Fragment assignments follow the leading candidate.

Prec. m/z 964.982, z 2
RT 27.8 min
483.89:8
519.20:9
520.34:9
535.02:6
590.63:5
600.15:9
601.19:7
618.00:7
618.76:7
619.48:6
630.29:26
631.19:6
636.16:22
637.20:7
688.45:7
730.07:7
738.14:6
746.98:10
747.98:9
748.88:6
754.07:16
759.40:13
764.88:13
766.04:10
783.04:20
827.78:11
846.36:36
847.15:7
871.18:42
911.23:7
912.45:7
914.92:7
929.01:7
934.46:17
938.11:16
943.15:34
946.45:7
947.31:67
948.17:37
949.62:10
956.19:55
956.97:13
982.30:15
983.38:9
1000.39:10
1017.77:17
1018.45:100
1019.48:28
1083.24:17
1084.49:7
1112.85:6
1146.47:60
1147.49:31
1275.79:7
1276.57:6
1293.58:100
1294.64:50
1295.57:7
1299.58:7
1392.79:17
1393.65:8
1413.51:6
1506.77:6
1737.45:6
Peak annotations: 519.20 = b5-H2O; 520.34 = b5-NH3; 618.00 = b6-H2O; 630.29 = y6; 631.19 = y6 13C; 636.16 = b6; 637.20 = b6 13C; 754.07 = y14++; 759.40 = y7; 783.04 = b7; 827.78 = y15++; 846.36 = y8; 871.18 = y16++; 911.23 = b8; 947.31 = y9; 948.17 = y9 13C; 956.19 = precursor-H2O++; 982.30 = b9; 983.38 = b9 13C; 1000.39 = y10-H2O; 1018.45 = y10; 1019.48 = y10 13C; 1083.24 = b10; 1146.47 = y11; 1147.49 = y11 13C; 1293.58 = y12; 1294.64 = y12 13C; 1299.58 = b12; 1392.79 = y13; 1393.65 = y13 13C; 1413.51 = b13; 1506.77 = y14
Interpretation: TSSFNVFKATSENGGQVR
How sure: very high
Elemental formula: C82H129N25O29; Monoisotopic mass: 1927.9388 Da; Matched intensity: 74%; Bond coverage: 12 of 17; Source protein: Aspartate--tRNA ligase (aspS, A0A2T5IKC0); Position in protein: 307-324; Observed mass: 1927.949 Da

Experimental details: Organism of origin: Trichococcus patagoniensis. Experimental condition: strain: DSM 18806T; material: cells; treatment: growth at 30 °C; extract: French press lysate, in-gel tryptic digest; fraction: gel slice a. Digested with trypsin. Measured on LTQ Orbitrap (CID). Fragment masses are of low resolution, good to about 0.5 m/z.